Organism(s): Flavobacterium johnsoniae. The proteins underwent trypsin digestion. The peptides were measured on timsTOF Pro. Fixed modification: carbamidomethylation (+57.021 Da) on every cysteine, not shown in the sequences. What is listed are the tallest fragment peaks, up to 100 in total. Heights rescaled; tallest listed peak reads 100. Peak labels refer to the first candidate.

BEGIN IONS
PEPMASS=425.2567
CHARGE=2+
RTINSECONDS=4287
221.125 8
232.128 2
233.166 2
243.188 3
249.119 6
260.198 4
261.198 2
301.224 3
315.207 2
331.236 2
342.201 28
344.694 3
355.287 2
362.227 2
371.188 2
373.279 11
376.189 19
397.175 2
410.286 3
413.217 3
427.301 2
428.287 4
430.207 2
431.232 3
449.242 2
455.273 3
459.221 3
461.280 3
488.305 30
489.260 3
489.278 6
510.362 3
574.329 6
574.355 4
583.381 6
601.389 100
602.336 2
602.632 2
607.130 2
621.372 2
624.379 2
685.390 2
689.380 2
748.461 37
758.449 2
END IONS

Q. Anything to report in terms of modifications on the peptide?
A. No, nothing to report.

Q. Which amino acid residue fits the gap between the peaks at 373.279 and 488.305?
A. gap=115.026; residue=aspartate (D); residue mass=115.027

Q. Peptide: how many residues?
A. 7 amino acid residues.

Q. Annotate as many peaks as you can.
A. y2 +LK (260.198) | y3 +L (373.279) | y4 +D (488.305) | y5 +I (601.389) | y6 +F (748.461) | b2 +TF (249.119) | y5-H2O (583.381) | b4-H2O (459.221) | b6-H2O (685.390) | a2 (221.125) | int IDL (342.201)

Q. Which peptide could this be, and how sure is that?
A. TFIDLLK
P(correct): 99%